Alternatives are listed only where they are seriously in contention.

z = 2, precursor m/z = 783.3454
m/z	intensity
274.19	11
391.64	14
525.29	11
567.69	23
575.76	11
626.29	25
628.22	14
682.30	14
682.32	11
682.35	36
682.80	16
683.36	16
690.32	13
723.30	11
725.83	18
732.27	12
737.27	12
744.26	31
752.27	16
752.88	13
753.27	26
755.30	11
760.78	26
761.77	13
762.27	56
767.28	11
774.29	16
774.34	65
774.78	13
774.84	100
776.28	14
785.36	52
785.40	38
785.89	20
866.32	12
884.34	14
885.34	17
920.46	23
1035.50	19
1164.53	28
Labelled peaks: y(2) +VR 274.19 | y(6) 682.35 | y(8) +HT 920.46 | y(9) +D 1035.50 | y(10) +E 1164.53 | y(11)²⁺ +S 626.29 | y(12)²⁺ +Q 690.32 | y(13)²⁺ +A 725.83 | b(8) 884.34 | b(6)-H2O 628.22 | b(8)-H2O 866.32 | p-H2O²⁺ 774.34 | p-NH3²⁺ 774.84
Candidate: DAQSEDHTGTYSVR
Match confidence: favoured, 75%
Competing matches: -
Precursor neutral mass: 1564.676 Da

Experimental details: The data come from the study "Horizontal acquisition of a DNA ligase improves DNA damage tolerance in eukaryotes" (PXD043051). Species sampled: Adineta vaga. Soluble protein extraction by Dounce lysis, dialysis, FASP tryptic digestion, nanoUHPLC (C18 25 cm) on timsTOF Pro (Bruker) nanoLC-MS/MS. Sample conditions: material: whole animal soluble protein extract. The proteins were cleaved with trypsin. The instrument in this experiment was timsTOF Pro.